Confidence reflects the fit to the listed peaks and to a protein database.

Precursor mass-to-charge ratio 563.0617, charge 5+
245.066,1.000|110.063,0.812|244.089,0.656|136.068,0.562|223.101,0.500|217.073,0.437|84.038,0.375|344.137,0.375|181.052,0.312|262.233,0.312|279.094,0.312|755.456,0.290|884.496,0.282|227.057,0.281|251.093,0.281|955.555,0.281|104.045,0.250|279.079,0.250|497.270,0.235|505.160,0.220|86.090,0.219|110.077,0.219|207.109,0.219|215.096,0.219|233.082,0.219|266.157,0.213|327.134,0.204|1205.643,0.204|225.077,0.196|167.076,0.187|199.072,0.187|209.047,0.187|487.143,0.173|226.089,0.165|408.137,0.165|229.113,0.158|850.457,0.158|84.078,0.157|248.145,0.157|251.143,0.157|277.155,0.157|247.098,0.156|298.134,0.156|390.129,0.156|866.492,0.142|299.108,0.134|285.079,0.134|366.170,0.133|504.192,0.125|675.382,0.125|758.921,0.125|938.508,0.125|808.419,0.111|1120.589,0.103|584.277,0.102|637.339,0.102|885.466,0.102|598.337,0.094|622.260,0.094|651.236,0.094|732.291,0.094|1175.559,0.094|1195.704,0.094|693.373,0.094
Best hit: DQYDEVVDEMASYAESLRQGAGLHK
Reliability: toss-up
Measured neutral mass: 2810.272 Da
Peak labels:
mz,ion
244.09,b2
505.16,b4-NH3
390.13,b3-NH3
866.49,y8
598.34,y11++
651.24,b5
732.29,b6-H2O
693.37,y7-NH3

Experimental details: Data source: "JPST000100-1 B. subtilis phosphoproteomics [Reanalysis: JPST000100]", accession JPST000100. The sample was prepared from Bacillus subtilis. Conditions of this sample: extract: phosphopeptide enrichment. Peptides were generated by digestion with trypsin. Acquisition was done on TripleTOF 5600.